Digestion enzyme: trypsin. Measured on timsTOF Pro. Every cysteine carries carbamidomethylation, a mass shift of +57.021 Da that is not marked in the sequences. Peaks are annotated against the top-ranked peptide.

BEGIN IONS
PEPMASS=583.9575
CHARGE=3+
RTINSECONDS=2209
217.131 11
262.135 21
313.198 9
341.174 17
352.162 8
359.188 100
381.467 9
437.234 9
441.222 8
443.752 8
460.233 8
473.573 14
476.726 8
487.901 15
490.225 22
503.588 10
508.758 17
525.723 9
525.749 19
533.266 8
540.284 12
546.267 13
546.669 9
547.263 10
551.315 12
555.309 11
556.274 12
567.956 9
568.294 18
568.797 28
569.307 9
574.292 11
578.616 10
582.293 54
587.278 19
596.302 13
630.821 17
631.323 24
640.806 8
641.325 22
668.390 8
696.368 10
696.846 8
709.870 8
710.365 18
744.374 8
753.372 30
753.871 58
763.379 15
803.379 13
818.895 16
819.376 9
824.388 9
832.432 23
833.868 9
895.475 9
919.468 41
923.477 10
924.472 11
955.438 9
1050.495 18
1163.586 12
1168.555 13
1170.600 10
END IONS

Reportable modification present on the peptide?
The answer is no.

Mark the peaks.
y(2) at 262.135, y(3) at 359.188, y(4) at 490.225, y(5) at 587.278, y(9) at 955.438, y(10)(2+) at 556.274, y(11) at 1168.555, y(12)(2+) at 641.325, y(13)(3+) at 473.573, y(14)(2+) at 753.372, y(15)(2+) at 818.895, b(11) at 1163.586, b(11)(2+) at 582.293, b(12)(2+) at 630.821, y(3)-H2O at 341.174, y(10)-H2O(2+) at 547.263, y(14)-H2O(2+) at 744.374, a(2) at 217.131, b(12)(2+) isotope at 631.323

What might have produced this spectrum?
LMSHLGRPDGVPMPDK
Reliability: very strong, 99%